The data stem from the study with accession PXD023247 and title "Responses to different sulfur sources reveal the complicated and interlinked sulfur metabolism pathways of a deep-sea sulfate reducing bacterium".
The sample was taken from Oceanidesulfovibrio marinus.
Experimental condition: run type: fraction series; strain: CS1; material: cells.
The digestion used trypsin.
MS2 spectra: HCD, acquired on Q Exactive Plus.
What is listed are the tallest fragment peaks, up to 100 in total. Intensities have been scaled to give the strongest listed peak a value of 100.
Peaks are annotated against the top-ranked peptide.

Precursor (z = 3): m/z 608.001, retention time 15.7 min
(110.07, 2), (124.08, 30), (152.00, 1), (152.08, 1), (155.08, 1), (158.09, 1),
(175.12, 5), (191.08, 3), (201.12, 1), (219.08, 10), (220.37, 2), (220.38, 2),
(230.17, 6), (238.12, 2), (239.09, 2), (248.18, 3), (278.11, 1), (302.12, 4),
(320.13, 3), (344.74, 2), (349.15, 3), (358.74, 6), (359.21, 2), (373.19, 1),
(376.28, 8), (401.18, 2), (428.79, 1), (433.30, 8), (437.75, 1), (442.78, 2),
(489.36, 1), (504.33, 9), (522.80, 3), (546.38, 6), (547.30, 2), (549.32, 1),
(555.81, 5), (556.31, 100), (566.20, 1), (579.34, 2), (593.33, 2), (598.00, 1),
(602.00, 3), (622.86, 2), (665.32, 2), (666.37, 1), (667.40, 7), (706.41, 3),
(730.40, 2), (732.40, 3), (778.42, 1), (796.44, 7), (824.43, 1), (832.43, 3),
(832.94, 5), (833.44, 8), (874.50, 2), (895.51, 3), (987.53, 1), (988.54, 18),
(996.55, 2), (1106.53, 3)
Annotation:
- 230.17: whole tag
- 358.74: b2^2+
- 175.12: y1
- 602.00: precursor-18^3+
- 522.80: b5^2+
- 732.40: y11^2+
- 1106.53: y10
- 579.34: b6^2+
- 359.21: b1
- 442.78: b4^2+
- 622.86: b7^2+
- 665.32: y6
- 730.40: b9^2+
- 158.09: y1-17
- 666.37: b8^2+
- 824.43: b11^2+
Peptide matches: {"(tmt)-EK(tmt)PAC(cam)LSSQTSR": "fairly high"}
Modified residues: a TMT 6/10/11-plex tag on the N-terminus, a TMT 6/10/11-plex tag on K2 and carbamidomethylation on C5
Formula: C70[13C]8H134N20[15N]2O25S
Calculated mass: 1820.9820 Da
Intensity explained: 13%
Bonds covered: 9 of 11
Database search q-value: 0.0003
Order not shown by the fragments: P3-A4, T10-S11